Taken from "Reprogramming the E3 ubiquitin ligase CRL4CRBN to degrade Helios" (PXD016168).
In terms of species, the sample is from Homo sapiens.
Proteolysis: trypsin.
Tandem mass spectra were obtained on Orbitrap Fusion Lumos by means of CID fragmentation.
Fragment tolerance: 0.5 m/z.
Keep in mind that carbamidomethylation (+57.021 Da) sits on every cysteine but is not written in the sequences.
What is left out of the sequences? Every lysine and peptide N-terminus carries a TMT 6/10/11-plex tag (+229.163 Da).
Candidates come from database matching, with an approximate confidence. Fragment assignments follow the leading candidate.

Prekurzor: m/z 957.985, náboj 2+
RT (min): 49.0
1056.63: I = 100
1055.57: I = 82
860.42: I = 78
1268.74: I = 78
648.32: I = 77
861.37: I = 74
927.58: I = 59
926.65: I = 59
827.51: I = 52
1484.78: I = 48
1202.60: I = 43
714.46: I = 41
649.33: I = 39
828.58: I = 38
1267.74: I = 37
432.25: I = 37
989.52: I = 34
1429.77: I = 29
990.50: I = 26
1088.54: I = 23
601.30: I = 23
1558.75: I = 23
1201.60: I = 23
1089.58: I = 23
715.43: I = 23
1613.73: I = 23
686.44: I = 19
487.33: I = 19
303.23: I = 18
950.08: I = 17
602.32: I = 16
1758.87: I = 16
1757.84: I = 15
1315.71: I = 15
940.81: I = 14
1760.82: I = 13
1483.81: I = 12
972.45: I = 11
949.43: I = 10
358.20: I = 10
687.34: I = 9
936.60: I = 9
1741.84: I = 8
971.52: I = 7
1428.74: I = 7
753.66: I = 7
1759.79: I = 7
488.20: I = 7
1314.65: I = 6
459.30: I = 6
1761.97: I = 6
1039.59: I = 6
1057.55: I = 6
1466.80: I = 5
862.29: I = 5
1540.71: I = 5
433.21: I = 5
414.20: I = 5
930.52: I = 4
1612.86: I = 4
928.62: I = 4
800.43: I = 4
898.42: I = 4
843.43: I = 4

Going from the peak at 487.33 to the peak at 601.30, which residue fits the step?
The residue mass of asparagine (N) is 114.04, which matches the gap of 113.97.

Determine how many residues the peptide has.
Peptide length = 14 residues.

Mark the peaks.
y2 303.23 | b1 358.20 | y3-H2O 414.20 | y3 432.25 | y3 13C 433.21 | a2 459.30 | b2 487.33 | b2 13C 488.20 | b3 601.30 | y5 648.32 | y5 13C 649.33 | a4 686.44 | b4 714.46 | b4 13C 715.43 | b5 827.51 | y7-NH3 843.43 | y7 860.42 | b6 926.65 | y8-H2O 971.52 | y8-NH3 972.45 | y8 989.52 | y8 13C 990.50 | b7 1055.57 | y9 1088.54 | y10 1201.60 | b9 1267.74 | y11 1314.65 | y12 1428.74 | b11-NH3 1466.80 | b11 1483.81 | y13-NH3 1540.71 | b12 1612.86

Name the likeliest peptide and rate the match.
1) QENILVEPDTDEQR, probability 0.99

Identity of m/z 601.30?
That's b3 at m/z 601.30, in other words the first 3 residues (QEN), charge 1+.